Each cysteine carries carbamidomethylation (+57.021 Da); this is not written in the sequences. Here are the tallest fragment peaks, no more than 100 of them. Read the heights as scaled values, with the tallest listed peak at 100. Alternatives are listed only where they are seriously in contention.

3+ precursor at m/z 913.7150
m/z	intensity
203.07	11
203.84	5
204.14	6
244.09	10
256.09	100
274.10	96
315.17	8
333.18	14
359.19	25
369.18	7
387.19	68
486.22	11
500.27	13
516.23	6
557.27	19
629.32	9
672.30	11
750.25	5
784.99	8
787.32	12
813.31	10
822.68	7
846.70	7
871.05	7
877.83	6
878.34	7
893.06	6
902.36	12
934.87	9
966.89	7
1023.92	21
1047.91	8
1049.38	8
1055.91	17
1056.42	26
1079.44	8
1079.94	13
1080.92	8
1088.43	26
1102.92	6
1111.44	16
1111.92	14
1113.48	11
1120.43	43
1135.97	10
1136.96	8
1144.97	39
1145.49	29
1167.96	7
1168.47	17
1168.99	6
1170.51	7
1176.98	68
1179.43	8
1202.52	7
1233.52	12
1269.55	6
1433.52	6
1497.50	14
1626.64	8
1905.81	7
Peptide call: DSAILENELEKGM(ox)DEM(ox)DDDSHEGK 0.99
Formula: C108H171N29O50S2
Monoisotopic mass: 2738.1171 Da
Mass error: +2.2 ppm
Cleavages seen: 14 of 23
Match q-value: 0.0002
Protein match: RNA polymerase II-associated protein 1 (PAF1, P38351)
Organism: Saccharomyces cerevisiae
Ion assignments: 204.14: y2 +GK, 333.18: y3 +E, 557.27: y5 +SH, 672.30: y6 +D, 787.32: y7 +D, 1049.38: y9 +M(ox)D, 1497.50: y13, 813.31: y14²⁺ +K, 877.83: y15²⁺ +E, 1055.91: y18²⁺ +NEL, 1120.43: y19²⁺ +E, 1176.98: y20²⁺ +L, 1233.52: y21²⁺ +I, 822.68: y21³⁺, 203.07: b2 +DS, 274.10: b3 +A, 387.19: b4 +I, 500.27: b5 +L, 629.32: b6 +E, 315.17: y3-H2O, 1433.52: y13-CH4SO, 1023.92: y18-CH4SO²⁺, 1088.43: y19-CH4SO²⁺, 1111.44: y19-H2O²⁺, 1111.92: y19-NH3²⁺, 1144.97: y20-CH4SO²⁺, 1167.96: y20-H2O²⁺, 1168.47: y20-NH3²⁺, 256.09: b3-H2O, 369.18: b4-H2O, 359.19: a4, 244.09: int(EN), 486.22: int(LENE), 1056.42: y18²⁺+i

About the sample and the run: Organism of origin: Saccharomyces cerevisiae. The sample: treatment: anti-FLAG pull-down (bait Xrn1-FLAG); extract: SDS-PAGE in-gel tryptic digest. enzyme=trypsin. Instrument: Q Exactive; fragmentation: HCD.